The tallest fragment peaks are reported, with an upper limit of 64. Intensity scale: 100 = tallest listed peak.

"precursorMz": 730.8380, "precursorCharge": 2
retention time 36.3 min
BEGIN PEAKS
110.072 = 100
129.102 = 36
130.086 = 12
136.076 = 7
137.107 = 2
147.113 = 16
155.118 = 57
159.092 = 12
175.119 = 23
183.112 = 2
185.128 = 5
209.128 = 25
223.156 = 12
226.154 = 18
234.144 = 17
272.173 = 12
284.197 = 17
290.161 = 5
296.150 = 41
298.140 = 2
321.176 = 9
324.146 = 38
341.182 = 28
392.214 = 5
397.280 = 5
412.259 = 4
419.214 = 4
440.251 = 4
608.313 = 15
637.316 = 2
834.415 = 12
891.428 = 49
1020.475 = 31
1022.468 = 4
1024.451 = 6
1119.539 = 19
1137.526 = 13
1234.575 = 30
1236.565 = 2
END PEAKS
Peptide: HWLEEESSAASSK
Reliability: 99%
Molecular formula: C62H93N17O24 | Calculated mass: 1459.6579 Da | Mass error: +2.4 ppm | Explained intensity: 44% | Backbone bonds with an ion: 7 of 12 | Species: Arabidopsis thaliana | Measured neutral mass: 1459.661 Da | Order not shown by the fragments: H1-W2, S7-A9
Interpreted peaks: 147.113 = y1, 234.144 = y2, 321.176 = y3, 392.214 = y4, 637.316 = y7, 1024.451 = y10, 1137.526 = y11, 324.146 = b2, 129.102 = y1-H2O, 130.086 = y1-NH3, 419.214 = b3-H2O, 296.150 = a2, 110.072 = imm. H, 159.092 = imm. W

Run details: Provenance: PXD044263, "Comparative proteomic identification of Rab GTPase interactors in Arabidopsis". The sample derives from Arabidopsis thaliana. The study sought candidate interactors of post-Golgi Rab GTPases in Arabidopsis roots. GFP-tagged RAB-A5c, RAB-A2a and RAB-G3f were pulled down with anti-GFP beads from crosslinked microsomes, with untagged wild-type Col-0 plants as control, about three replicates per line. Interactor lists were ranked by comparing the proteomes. Recorded for this sample: strain: Col-0; material: roots; treatment: naphthyl acetic acid; dose: 5 µM; time: 3 days after treatment (17 days growth); medium: 0.3x Murashige and Skoog, 1% sucrose, liquid; extract: anti-GFP co-immunoprecipitation of crosslinked microsomes. Peptides were produced with trypsin as the protease. MS/MS acquired on Q Exactive.